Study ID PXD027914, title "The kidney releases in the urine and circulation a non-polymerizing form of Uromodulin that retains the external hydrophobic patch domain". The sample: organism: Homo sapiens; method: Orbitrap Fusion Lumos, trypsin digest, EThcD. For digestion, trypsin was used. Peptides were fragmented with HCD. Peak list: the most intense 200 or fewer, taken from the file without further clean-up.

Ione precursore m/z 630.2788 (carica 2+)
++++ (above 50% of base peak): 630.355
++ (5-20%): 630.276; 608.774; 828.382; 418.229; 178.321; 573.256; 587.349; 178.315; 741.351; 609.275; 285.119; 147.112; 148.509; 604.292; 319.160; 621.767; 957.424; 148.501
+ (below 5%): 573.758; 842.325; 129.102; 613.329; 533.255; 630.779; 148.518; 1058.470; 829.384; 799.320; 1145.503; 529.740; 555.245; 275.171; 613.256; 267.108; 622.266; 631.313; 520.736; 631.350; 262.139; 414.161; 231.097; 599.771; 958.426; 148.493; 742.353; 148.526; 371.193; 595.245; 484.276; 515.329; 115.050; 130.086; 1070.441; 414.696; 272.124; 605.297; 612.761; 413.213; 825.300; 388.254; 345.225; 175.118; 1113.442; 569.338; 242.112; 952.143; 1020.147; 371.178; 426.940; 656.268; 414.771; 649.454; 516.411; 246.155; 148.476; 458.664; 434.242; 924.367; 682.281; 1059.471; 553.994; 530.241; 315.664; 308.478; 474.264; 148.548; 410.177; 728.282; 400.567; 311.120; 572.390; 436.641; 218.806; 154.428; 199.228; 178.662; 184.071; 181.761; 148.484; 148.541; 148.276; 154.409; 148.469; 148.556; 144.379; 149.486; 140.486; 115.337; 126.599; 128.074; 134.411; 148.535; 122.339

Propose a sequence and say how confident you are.
[Carbamyl]-ASTESHADVGDK 90%

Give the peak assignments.
115.05 [b1] | 129.10 [y1-H2O] | 130.09 [y1-NH3] | 147.11 [y1] | 184.07 [b2-H2O] | 231.10 [internal TE] | 262.14 [y2] | 272.12 [internal DVG] | 285.12 [b3-H2O] | 319.16 [y3] | 371.18 [y7^2] | 414.16 [b4-H2O] | 414.70 [y8^2] | 418.23 [y4] | 520.74 [y10-H2O^2] | 529.74 [y10^2] | 530.24 [y10^2 M+1] | 533.26 [y5] | 573.26 [y11^2] | 573.76 [y11^2 M+1] | 604.29 [y6] | 605.30 [y6 M+1] | 621.77 [p-NH3^2] | 622.27 [p-NH3^2 M+1] | 630.28 [p^2] | 630.78 [p^2 M+1] | 656.27 [b6] | 741.35 [y7] | 742.35 [y7 M+1] | 828.38 [y8] | 829.38 [y8 M+1] | 842.33 [b8] | 957.42 [y9] | 958.43 [y9 M+1] | 1058.47 [y10] | 1059.47 [y10 M+1] | 1113.44 [b11] | 1145.50 [y11]

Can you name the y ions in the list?
y1, y2, y3, y4, y5, y6, y7, y8, y9, y10 and y11.

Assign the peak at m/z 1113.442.
Identity of m/z 1113.442: b11 - the first 11 residues (ASTESHADVGD), charge 1+.